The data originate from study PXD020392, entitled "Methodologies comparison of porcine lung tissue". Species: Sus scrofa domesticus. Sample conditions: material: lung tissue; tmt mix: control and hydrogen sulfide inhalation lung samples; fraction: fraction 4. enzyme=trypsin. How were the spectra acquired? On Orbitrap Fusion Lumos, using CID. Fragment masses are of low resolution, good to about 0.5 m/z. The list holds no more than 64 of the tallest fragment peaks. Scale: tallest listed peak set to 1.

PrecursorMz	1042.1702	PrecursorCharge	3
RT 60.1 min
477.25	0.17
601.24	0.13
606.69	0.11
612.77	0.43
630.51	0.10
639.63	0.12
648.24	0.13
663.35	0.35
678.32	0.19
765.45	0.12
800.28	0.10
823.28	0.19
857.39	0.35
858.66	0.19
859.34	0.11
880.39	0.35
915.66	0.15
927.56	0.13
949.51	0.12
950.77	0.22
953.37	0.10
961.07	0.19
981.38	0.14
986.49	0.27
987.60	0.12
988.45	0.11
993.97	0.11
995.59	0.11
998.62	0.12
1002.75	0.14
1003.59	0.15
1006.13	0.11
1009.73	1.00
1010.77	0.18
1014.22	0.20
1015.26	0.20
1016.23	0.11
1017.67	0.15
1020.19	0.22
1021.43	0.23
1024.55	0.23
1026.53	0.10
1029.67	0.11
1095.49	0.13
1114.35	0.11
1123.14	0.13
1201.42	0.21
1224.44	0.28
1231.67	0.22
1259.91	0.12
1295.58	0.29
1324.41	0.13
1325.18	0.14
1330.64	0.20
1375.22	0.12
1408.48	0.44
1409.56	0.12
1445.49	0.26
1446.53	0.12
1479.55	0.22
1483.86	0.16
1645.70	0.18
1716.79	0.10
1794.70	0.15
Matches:
* [TMT6plex]-ETFASDTNEALASLDESQEGHGETK[TMT6plex] - 99%
Chemical formula: C125[13C]8H208N32[15N]2O52 | Error: +0.1 ppm | Explained intensity: 55% | Backbone bonds with an ion: 19 of 24
Identified fragments: {"477.25": "y2+", "601.24": "y9++", "612.77": "b9++", "663.35": "y4+", "678.32": "b4+", "765.45": "b5+", "800.28": "y5+", "823.28": "y13++", "857.39": "y6+", "859.34": "y14++", "880.39": "b6+", "915.66": "y15++", "953.37": "b16-H2O++ or a7+", "981.38": "b7+", "986.49": "y7+", "987.60": "y7+ 13C", "1006.13": "b17++", "1095.49": "b8+", "1123.14": "y19++", "1201.42": "y9+", "1224.44": "b9+ or y21++", "1231.67": "b21++", "1259.91": "b22++ or y22++", "1295.58": "b10+", "1330.64": "y10+", "1375.22": "b24++", "1408.48": "b11+", "1409.56": "b11+ 13C", "1445.49": "y11+", "1446.53": "y11+ 13C", "1479.55": "b12+", "1645.70": "y13+", "1716.79": "y14+", "1794.70": "b15+"}